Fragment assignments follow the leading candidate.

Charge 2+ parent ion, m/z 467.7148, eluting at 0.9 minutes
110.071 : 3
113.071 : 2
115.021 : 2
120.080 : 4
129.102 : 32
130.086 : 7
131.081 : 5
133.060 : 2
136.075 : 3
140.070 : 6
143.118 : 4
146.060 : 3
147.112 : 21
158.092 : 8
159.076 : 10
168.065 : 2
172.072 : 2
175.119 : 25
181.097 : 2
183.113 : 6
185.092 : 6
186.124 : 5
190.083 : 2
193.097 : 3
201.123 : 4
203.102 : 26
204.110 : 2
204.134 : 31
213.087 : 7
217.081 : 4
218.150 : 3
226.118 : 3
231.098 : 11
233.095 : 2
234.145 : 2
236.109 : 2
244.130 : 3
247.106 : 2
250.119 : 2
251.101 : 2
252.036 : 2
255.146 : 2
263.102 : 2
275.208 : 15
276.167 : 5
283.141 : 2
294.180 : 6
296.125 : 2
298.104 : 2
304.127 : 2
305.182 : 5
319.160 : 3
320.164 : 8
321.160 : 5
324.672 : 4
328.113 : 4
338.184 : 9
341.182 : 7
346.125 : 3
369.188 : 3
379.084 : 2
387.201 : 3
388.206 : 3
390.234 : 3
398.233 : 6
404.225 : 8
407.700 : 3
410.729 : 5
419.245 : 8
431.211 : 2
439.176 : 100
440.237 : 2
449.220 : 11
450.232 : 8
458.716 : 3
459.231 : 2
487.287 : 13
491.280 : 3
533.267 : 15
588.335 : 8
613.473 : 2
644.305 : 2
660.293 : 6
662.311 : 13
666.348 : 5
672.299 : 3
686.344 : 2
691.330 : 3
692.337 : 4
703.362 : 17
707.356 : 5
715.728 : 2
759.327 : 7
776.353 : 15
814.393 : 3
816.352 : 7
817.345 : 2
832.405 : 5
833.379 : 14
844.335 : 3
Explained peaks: 175.12 -> y1 +R, 276.17 -> y2 +T, 404.23 -> y3 +Q, 533.27 -> y4 +E, 662.31 -> y5 +E, 776.35 -> y6 +N, 833.38 -> y7 +G, 159.08 -> b2 +TG, 158.09 -> y1-NH3, 387.20 -> y3-NH3, 644.31 -> y5-H2O, 759.33 -> y6-NH3, 816.35 -> y7-NH3, 131.08 -> a2
Peptide: TGNEEQTR (99%)
Calculated monoisotopic mass: 933.4152 Da
Mass error: -0.2 ppm
Matched intensity: 20%
Bonds covered: 7 of 7
Protein match: NIF3-like protein 1 (NIF3L1, Q9GZT8)
Order not fixed by the main ion series: none

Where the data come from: Sample source (organism): Homo sapiens. Conditions of this sample: strain: HEK293T; material: cells; genotype: overexpression of Flag-tagged Amuc_2172; treatment: bait: Flag-Amuc_2172; extract: anti-Flag immunoprecipitation. Proteolysis: trypsin. The mass spectrometer used was Orbitrap Fusion Lumos, with HCD as the fragmentation method.